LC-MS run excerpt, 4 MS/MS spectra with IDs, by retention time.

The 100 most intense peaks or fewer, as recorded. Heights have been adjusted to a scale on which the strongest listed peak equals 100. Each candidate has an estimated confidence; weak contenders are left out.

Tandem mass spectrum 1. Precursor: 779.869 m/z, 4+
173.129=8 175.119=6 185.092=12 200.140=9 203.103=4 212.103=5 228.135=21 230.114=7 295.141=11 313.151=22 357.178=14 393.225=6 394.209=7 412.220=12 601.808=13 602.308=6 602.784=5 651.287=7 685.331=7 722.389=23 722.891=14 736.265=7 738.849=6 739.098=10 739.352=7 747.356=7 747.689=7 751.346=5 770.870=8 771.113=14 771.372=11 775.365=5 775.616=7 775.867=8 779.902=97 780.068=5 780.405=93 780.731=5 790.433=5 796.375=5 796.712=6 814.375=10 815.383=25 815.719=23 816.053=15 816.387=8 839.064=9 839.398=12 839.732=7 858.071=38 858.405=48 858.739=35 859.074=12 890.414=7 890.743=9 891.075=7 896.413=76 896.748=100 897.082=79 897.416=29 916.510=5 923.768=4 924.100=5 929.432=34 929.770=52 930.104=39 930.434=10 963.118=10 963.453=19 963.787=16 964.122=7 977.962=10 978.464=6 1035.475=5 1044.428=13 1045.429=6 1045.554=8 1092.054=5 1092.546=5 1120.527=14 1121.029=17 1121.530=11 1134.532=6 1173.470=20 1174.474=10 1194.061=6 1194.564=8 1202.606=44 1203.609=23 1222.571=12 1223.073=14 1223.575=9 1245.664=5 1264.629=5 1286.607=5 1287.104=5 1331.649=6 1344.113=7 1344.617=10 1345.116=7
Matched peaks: y1 = 175.119, y3 = 393.225, y5 = 685.331, y6 = 814.375, y8 = 1044.428, y9 = 1173.470, y10++ = 651.287, y12++ = 751.346, y16++ = 977.962, y17++ = 1035.475, y19++ = 1120.527, y19+++ = 747.356, y20++ = 1194.061, y20+++ = 796.375, y21++ = 1222.571, y21+++ = 815.383, y22+++ = 839.064, y23++ = 1286.607, y23+++ = 858.071, y24++ = 1344.113, y24+++ = 896.413, y25+++ = 929.432, y26+++ = 963.118, b3 = 230.114, b3-H2O = 212.103, b4-H2O = 313.151, b5-H2O = 412.220, prec-H2O++++ = 775.365, prec-NH3++++ = 775.616, internal-TT-H2O = 185.092, internal-TT = 203.103, y19+++ iso1 = 747.689, prec-NH3++++ iso1 = 775.867, y20+++ iso1 = 796.712, y21+++ iso1 = 815.719, y21+++ iso2 = 816.053, y21+++ iso3 = 816.387, y22+++ iso1 = 839.398, y22+++ iso2 = 839.732, y23+++ iso1 = 858.405, y23+++ iso2 = 858.739, y23+++ iso3 = 859.074, y24+++ iso1 = 896.748, y24+++ iso2 = 897.082, y24+++ iso3 = 897.416, y25+++ iso1 = 929.770, y25+++ iso2 = 930.104, y25+++ iso3 = 930.434, y26+++ iso1 = 963.453, y26+++ iso2 = 963.787, y26+++ iso3 = 964.122, y16++ iso1 = 978.464, y8 iso1 = 1045.429, y19++ iso1 = 1121.029, y19++ iso2 = 1121.530, y9 iso1 = 1174.474, y20++ iso1 = 1194.564, y21++ iso1 = 1223.073, y21++ iso2 = 1223.575, y23++ iso1 = 1287.104, y24++ iso1 = 1344.617, y24++ iso2 = 1345.116
Interpretation: GATTVDGAGFGIDRPAELSKEDDEYEAFR (high)

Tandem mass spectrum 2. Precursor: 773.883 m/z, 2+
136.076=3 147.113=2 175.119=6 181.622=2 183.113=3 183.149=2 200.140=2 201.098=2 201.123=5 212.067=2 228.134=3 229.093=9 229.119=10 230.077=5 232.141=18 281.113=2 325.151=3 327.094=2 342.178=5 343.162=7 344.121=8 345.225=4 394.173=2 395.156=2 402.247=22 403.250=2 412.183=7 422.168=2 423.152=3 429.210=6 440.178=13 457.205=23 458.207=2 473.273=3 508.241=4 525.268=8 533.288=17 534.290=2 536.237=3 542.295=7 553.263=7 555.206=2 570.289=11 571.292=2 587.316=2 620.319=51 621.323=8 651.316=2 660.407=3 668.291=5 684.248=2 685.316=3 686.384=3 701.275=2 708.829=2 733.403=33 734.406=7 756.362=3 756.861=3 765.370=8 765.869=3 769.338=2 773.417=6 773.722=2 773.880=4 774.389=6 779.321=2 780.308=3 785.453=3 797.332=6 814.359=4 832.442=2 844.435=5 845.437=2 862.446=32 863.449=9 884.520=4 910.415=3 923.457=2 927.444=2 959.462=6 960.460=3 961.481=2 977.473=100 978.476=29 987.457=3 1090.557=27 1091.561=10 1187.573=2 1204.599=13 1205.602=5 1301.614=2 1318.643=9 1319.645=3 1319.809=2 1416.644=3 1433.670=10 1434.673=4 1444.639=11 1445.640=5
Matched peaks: y1 = 175.119, y2 = 232.141, y3 = 345.225, y4 = 402.247, y5 = 533.288, y6 = 620.319, y7 = 733.403, y8 = 862.446, y9 = 977.473, y10 = 1090.557, y11 = 1204.599, y12 = 1318.643, y13 = 1433.670, b2 = 229.119, b3 = 343.162, b4 = 457.205, b5 = 570.289, b6 = 685.316, b7 = 814.359, b8 = 927.444, y8-H2O = 844.435, y9-H2O = 959.462, y11-NH3 = 1187.573, y12-NH3 = 1301.614, y12-NH3++ = 651.316, y13-NH3 = 1416.644, y13-NH3++ = 708.829, b3-H2O = 325.151, b4-NH3 = 440.178, b5-NH3 = 553.263, b6-NH3 = 668.291, b7-NH3 = 797.332, b8-NH3 = 910.415, a2 = 201.123, a4 = 429.210, a5 = 542.295, prec-NH3++ = 765.370, prec++ = 773.880, internal-NL-CO = 200.140, internal-NN-CO = 201.098, internal-NL = 228.134, internal-NN = 229.093, internal-DN = 230.077, internal-NNL = 342.178, internal-DNN = 344.121, y4 iso1 = 403.250, b4 iso1 = 458.207, y5 iso1 = 534.290, b5 iso1 = 571.292, y6 iso1 = 621.323, y7 iso1 = 734.406, prec-NH3++ iso1 = 765.869, y8-H2O iso1 = 845.437, y8 iso1 = 863.449, y9-H2O iso1 = 960.460, y9 iso1 = 978.476, y10 iso1 = 1091.561, y11 iso1 = 1205.602, y12 iso1 = 1319.645, y13 iso1 = 1434.673
Interpretation: IDNNLDELSMGLGR (high)

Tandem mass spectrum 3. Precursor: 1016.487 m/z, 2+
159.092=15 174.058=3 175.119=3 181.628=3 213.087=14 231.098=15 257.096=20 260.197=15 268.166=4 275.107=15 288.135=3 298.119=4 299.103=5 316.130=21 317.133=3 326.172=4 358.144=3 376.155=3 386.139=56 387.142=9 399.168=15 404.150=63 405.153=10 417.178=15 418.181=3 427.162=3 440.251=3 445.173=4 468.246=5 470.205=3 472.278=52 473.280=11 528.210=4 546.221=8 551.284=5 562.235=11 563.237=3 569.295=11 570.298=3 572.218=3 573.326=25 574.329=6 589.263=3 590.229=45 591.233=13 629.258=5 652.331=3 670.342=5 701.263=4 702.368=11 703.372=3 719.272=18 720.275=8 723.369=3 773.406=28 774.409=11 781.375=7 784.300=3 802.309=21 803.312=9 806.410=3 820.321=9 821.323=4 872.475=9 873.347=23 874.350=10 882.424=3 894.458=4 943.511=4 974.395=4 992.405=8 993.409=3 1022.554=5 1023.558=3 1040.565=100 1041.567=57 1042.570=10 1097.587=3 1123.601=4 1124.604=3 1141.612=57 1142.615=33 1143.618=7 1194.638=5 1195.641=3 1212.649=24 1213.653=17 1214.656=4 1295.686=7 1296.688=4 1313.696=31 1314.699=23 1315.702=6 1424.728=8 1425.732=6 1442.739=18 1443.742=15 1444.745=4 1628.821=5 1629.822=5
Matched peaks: y2 = 260.197, y4 = 472.278, y5 = 573.326, y6 = 702.368, y7 = 773.406, y8 = 872.475, y9 = 943.511, y10 = 1040.565, y11 = 1141.612, y12 = 1212.649, y13 = 1313.696, y14 = 1442.739, y15 = 1628.821, b1 = 174.058, b2 = 275.107, b3 = 404.150, b4 = 590.229, b5 = 719.272, b6 = 820.321, b8 = 992.405, y10-H2O = 1022.554, y11-H2O = 1123.601, y12-H2O = 1194.638, y13-H2O = 1295.686, y14-H2O = 1424.728, b2-H2O = 257.096, b3-H2O = 386.139, b4-H2O = 572.218, b5-H2O = 701.263, b6-H2O = 802.309, b7-H2O = 873.347, b8-H2O = 974.395, a3 = 376.155, a4 = 562.235, internal-PD = 213.087, internal-TE = 231.098, internal-PAV = 268.166, internal-EW-CO = 288.135, internal-EW-H2O = 298.119, internal-EW = 316.130, internal-PDI = 326.172, internal-TEW-H2O = 399.168, internal-TEW = 417.178, internal-EWE-H2O = 427.162, internal-EWE = 445.173, internal-PAVAE = 468.246, internal-TEWE = 546.221, internal-PAVAET = 569.295, immonium W = 159.092, internal-EW iso1 = 317.133, b3-H2O iso1 = 387.142, b3 iso1 = 405.153, internal-TEW iso1 = 418.181, y4 iso1 = 473.280, a4 iso1 = 563.237, internal-PAVAET iso1 = 570.298, y5 iso1 = 574.329, b4 iso1 = 591.233, y6 iso1 = 703.372, b5 iso1 = 720.275, y7 iso1 = 774.409, b6-H2O iso1 = 803.312, b6 iso1 = 821.323, b7-H2O iso1 = 874.350, b8 iso1 = 993.409, y10-H2O iso1 = 1023.558, y10 iso1 = 1041.567, y10 iso2 = 1042.570, y11-H2O iso1 = 1124.604, y11 iso1 = 1142.615, y11 iso2 = 1143.618, y12-H2O iso1 = 1195.641, y12 iso1 = 1213.653, y12 iso2 = 1214.656, y13-H2O iso1 = 1296.688, y13 iso1 = 1314.699, y13 iso2 = 1315.702, y14-H2O iso1 = 1425.732, y14 iso1 = 1443.742, y14 iso2 = 1444.745, y15 iso1 = 1629.822
Interpretation: (+42.01)-MTEWETATPAVAETPDIK (high)

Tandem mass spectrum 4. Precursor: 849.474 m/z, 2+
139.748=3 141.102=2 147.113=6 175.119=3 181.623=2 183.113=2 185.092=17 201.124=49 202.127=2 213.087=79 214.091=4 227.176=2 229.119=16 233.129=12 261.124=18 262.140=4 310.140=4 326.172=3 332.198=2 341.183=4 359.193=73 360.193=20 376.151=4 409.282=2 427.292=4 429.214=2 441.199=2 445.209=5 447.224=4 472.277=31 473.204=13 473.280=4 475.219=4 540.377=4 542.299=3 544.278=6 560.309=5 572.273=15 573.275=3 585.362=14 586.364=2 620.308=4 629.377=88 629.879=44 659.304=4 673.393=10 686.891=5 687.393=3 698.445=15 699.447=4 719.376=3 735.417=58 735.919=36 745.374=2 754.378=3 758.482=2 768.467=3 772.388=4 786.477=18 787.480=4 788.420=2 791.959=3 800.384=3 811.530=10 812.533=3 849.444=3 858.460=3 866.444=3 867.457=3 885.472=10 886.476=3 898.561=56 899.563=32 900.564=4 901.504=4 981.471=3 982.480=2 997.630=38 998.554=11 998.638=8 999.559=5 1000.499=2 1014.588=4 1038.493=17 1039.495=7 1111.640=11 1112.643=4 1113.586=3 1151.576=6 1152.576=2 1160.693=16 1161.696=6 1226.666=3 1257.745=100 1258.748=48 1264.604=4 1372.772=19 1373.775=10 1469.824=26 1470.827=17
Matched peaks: y1 = 147.113, y2 = 262.140, y3 = 359.193, y4 = 472.277, y5 = 585.362, y6 = 698.445, y7 = 811.530, y8 = 898.561, y9 = 997.630, y10 = 1160.693, y11 = 1257.745, y11++ = 629.377, y12 = 1372.772, y12++ = 686.891, y13 = 1469.824, y13++ = 735.417, y14++ = 791.959, b2 = 229.119, b3 = 326.172, b4 = 441.199, b7 = 800.384, b9 = 1000.499, b10 = 1113.586, b11 = 1226.666, y3-H2O = 341.183, a2 = 201.124, a7 = 772.388, internal-PD-CO = 185.092, internal-PD = 213.087, internal-PY-CO = 233.129, internal-PY = 261.124, internal-PDP = 310.140, internal-PYV = 360.193, internal-DPY = 376.151, internal-SLLL = 427.292, internal-PYVS = 447.224, internal-PDPY = 473.204, internal-DPYV = 475.219, internal-PYVSL = 560.309, internal-PDPYV = 572.273, internal-PDPYVS = 659.304, internal-PYVSLL = 673.393, a2 iso1 = 202.127, internal-PD iso1 = 214.091, y4 iso1 = 473.280, internal-PDPYV iso1 = 573.275, y5 iso1 = 586.364, y11++ iso1 = 629.879, y12++ iso1 = 687.393, y6 iso1 = 699.447, y13++ iso1 = 735.919, y7 iso1 = 812.533, y8 iso1 = 899.563, y8 iso2 = 900.564, y9 iso1 = 998.638, y10 iso1 = 1161.696, y11 iso1 = 1258.748, y12 iso1 = 1373.775, y13 iso1 = 1470.827
Interpretation: DLPDPYVSLLLLPDK (high)
Probable second peptide in the scan: ILQSSSEIGYDAMLGDFVNMVEK (3+, m/z 849.41): b2 = 227.176, y5 = 620.308, y6 = 719.376, b7 = 745.374, b8 = 858.460, y7 = 866.444, y8 = 981.471, y9 = 1038.493, y10 = 1151.576, b12 = 1264.604

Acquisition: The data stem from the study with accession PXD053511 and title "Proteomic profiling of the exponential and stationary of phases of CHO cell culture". organism=Cricetulus griseus. Sample conditions: strain: CHO-K1GS (non-antibody producing); material: cell pellet; medium: CD FortiCHO with 4 mM L-glutamine; treatment: cycloheximide before harvest; dose: 100 µg/ml for 5 min; time: 96 h (exponential phase). Enzyme: trypsin. Instrument: Orbitrap Eclipse (fragmentation by HCD).